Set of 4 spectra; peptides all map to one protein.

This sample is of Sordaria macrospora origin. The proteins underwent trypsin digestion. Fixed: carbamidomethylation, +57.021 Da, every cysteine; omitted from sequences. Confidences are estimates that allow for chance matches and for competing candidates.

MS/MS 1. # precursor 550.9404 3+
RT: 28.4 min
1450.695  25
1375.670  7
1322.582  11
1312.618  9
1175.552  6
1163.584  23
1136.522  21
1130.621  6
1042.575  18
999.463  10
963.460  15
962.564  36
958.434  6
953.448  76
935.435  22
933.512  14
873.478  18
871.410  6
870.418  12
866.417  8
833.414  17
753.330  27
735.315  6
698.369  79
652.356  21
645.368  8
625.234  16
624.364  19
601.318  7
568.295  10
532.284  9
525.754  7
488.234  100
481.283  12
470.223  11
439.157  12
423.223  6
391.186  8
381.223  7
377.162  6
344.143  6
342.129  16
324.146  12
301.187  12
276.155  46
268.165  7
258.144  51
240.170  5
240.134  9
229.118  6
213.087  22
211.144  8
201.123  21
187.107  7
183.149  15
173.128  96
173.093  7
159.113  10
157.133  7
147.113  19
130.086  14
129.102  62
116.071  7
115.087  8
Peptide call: SLKWHEGDPLPDEK (confident, 99%)
Peak assignments:
1450.695  25 "y12"
1375.670  7 "b12"
1322.582  11 "?"
1312.618  9 "?"
1175.552  6 "?"
1163.584  23 "b10"
1136.522  21 "y10"
1130.621  6 "?"
1042.575  18 "?"
999.463  10 "y9"
963.460  15 "?"
962.564  36 "?"
958.434  6 "?"
953.448  76 "b8"
935.435  22 "b8-H2O"
933.512  14 "?"
873.478  18 "?"
871.410  6 "?"
870.418  12 "y8"
866.417  8 "?"
833.414  17 "?"
753.330  27 "?"
735.315  6 "?"
698.369  79 "y6"
652.356  21 "b5"
645.368  8 "?"
625.234  16 "?"
624.364  19 "a5"
601.318  7 "y5"
568.295  10 "?"
532.284  9 "?"
525.754  7 "b9^2+"
488.234  100 "y4"
481.283  12 "?"
470.223  11 "y4-H2O"
439.157  12 "internal HEGD"
423.223  6 "internal DPLP"
391.186  8 "y3"
381.223  7 "?"
377.162  6 "?"
344.143  6 "?"
342.129  16 "internal PDE"
324.146  12 "internal WH"
301.187  12 "?"
276.155  46 "y2"
268.165  7 "?"
258.144  51 "y2-H2O"
240.170  5 "?"
240.134  9 "?"
229.118  6 "?"
213.087  22 "internal DP"
211.144  8 "internal PL"
201.123  21 "b2"
187.107  7 "?"
183.149  15 "internal PL-CO"
173.128  96 "a2"
173.093  7 "?"
159.113  10 "?"
157.133  7 "?"
147.113  19 "y1"
130.086  14 "y1-NH3"
129.102  62 "y1-H2O"
116.071  7 "?"
115.087  8 "?"

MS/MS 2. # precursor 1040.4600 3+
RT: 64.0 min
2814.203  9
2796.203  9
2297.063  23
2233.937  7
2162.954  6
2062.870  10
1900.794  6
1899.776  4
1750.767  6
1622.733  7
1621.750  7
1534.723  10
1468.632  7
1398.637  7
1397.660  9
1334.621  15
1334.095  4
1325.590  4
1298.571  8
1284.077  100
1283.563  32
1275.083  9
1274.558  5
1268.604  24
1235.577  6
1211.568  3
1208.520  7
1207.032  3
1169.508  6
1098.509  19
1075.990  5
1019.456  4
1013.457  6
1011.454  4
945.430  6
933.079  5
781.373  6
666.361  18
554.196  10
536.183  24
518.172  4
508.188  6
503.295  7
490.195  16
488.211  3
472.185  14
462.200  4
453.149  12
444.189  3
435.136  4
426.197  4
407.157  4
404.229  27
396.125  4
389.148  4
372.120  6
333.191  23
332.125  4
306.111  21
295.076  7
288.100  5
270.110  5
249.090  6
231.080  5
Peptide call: TGM(+15.99)M(+15.99)TPGDFASLQESHEGLSTEDYVAWK (confident, 99%)
Peak assignments:
2814.203  9 "y25"
2796.203  9 "y25-H2O"
2297.063  23 "y20"
2233.937  7 "?"
2162.954  6 "?"
2062.870  10 "?"
1900.794  6 "?"
1899.776  4 "?"
1750.767  6 "y15"
1622.733  7 "?"
1621.750  7 "y14"
1534.723  10 "y13"
1468.632  7 "?"
1398.637  7 "y25-H2O^2+"
1397.660  9 "y12"
1334.621  15 "?"
1334.095  4 "y24^2+"
1325.590  4 "y24-NH3^2+"
1298.571  8 "?"
1284.077  100 "?"
1283.563  32 "?"
1275.083  9 "y23-NH3^2+"
1274.558  5 "?"
1268.604  24 "y11"
1235.577  6 "?"
1211.568  3 "?"
1208.520  7 "?"
1207.032  3 "?"
1169.508  6 "?"
1098.509  19 "y9"
1075.990  5 "?"
1019.456  4 "?"
1013.457  6 "?"
1011.454  4 "?"
945.430  6 "?"
933.079  5 "?"
781.373  6 "y6"
666.361  18 "y5"
554.196  10 "b5"
536.183  24 "b5-H2O"
518.172  4 "?"
508.188  6 "?"
503.295  7 "y4"
490.195  16 "b5-CH4SO"
488.211  3 "internal PGDFA"
472.185  14 "?"
462.200  4 "?"
453.149  12 "b4"
444.189  3 "?"
435.136  4 "b4-H2O"
426.197  4 "?"
407.157  4 "?"
404.229  27 "y3"
396.125  4 "internal M(+15.99)M(+15.99)T"
389.148  4 "b4-CH4SO"
372.120  6 "?"
333.191  23 "y2"
332.125  4 "?"
306.111  21 "b3"
295.076  7 "internal M(+15.99)M(+15.99)"
288.100  5 "b3-H2O"
270.110  5 "internal PGD"
249.090  6 "internal M(+15.99)T"
231.080  5 "internal M(+15.99)T-H2O"

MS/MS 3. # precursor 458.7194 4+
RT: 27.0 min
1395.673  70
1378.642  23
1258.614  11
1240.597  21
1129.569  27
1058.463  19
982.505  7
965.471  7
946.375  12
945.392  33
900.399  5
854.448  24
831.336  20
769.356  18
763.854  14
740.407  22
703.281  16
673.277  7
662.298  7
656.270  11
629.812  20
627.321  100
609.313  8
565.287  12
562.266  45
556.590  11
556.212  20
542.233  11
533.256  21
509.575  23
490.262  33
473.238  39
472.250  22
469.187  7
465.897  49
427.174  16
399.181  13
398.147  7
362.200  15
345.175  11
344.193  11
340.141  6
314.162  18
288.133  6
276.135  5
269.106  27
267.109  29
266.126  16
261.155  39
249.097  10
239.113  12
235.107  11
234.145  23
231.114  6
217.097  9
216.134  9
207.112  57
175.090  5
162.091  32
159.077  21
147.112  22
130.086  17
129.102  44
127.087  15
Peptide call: FSAMHEFQNLHQQSK (confident, 99%)
Peak assignments:
1395.673  70 "y11"
1378.642  23 "y11-NH3"
1258.614  11 "y10"
1240.597  21 "y10-H2O"
1129.569  27 "y9"
1058.463  19 "?"
982.505  7 "y8"
965.471  7 "y8-NH3"
946.375  12 "?"
945.392  33 "?"
900.399  5 "?"
854.448  24 "y7"
831.336  20 "?"
769.356  18 "?"
763.854  14 "y12^2+"
740.407  22 "y6"
703.281  16 "b6"
673.277  7 "?"
662.298  7 "?"
656.270  11 "?"
629.812  20 "y10^2+"
627.321  100 "y5"
609.313  8 "y5-H2O"
565.287  12 "y9^2+"
562.266  45 "y14^3+"
556.590  11 "?"
556.212  20 "?"
542.233  11 "internal HEFQ"
533.256  21 "y13^3+"
509.575  23 "y12^3+"
490.262  33 "y4"
473.238  39 "y4-NH3"
472.250  22 "y4-H2O"
469.187  7 "internal AMHE"
465.897  49 "y11^3+"
427.174  16 "internal SAMH"
399.181  13 "?"
398.147  7 "internal MHE"
362.200  15 "y3"
345.175  11 "y3-NH3"
344.193  11 "y3-H2O"
340.141  6 "internal AMH"
314.162  18 "y5^2+"
288.133  6 "b3-H2O"
276.135  5 "internal FQ"
269.106  27 "internal MH"
267.109  29 "internal HE"
266.126  16 "internal HQ"
261.155  39 "?"
249.097  10 "internal HE-H2O"
239.113  12 "internal HE-CO"
235.107  11 "b2"
234.145  23 "y2"
231.114  6 "?"
217.097  9 "b2-H2O"
216.134  9 "y2-H2O"
207.112  57 "a2"
175.090  5 "?"
162.091  32 "?"
159.077  21 "internal SA"
147.112  22 "y1"
130.086  17 "y1-NH3"
129.102  44 "y1-H2O"
127.087  15 "?"

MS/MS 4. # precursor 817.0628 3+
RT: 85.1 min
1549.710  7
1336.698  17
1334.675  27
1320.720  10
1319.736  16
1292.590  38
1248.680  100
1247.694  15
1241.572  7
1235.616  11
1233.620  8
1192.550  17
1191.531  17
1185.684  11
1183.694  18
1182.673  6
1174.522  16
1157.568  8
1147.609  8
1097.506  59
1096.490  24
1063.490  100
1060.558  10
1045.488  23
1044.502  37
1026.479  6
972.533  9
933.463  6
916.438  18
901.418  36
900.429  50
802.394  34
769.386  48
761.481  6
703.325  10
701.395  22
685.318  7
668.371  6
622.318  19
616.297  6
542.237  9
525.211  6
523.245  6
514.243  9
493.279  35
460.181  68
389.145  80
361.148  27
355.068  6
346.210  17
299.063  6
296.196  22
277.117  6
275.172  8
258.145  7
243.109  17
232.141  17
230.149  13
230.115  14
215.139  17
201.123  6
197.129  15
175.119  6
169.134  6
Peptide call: TKGVDDSVNQLTQYMFEFAQK (confident, 99%)
Peak assignments:
1549.710  7 "?"
1336.698  17 "?"
1334.675  27 "?"
1320.720  10 "?"
1319.736  16 "?"
1292.590  38 "y10"
1248.680  100 "?"
1247.694  15 "?"
1241.572  7 "?"
1235.616  11 "?"
1233.620  8 "?"
1192.550  17 "?"
1191.531  17 "?"
1185.684  11 "?"
1183.694  18 "?"
1182.673  6 "?"
1174.522  16 "y9-NH3"
1157.568  8 "b11"
1147.609  8 "?"
1097.506  59 "?"
1096.490  24 "?"
1063.490  100 "y8"
1060.558  10 "?"
1045.488  23 "y8-H2O"
1044.502  37 "b10"
1026.479  6 "b10-H2O"
972.533  9 "?"
933.463  6 "?"
916.438  18 "b9"
901.418  36 "?"
900.429  50 "y7"
802.394  34 "b8"
769.386  48 "y6"
761.481  6 "?"
703.325  10 "b7"
701.395  22 "?"
685.318  7 "b7-H2O"
668.371  6 "?"
622.318  19 "y5"
616.297  6 "b6"
542.237  9 "?"
525.211  6 "?"
523.245  6 "y8-H2O^2+"
514.243  9 "b10-NH3^2+"
493.279  35 "y4"
460.181  68 "?"
389.145  80 "?"
361.148  27 "?"
355.068  6 "?"
346.210  17 "y3"
299.063  6 "?"
296.196  22 "?"
277.117  6 "internal FE"
275.172  8 "y2"
258.145  7 "y2-NH3"
243.109  17 "internal NQ"
232.141  17 "?"
230.149  13 "b2"
230.115  14 "internal TQ"
215.139  17 "internal LT"
201.123  6 "?"
197.129  15 "internal LT-H2O"
175.119  6 "?"
169.134  6 "?"

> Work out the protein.
Glycogen [starch] synthase (SMACR_06646, A0A8S8ZZL8).

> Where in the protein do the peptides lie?
FSAMHEFQNLHQQSK (273-287), SLKWHEGDPLPDEK (394-407), TKGVDDSVNQLTQYMFEFAQK (547-567), TGMMTPGDFASLQESHEGLSTEDYVAWK (641-668).

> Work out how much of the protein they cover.
Sequence coverage: 78/707 residues, 11%.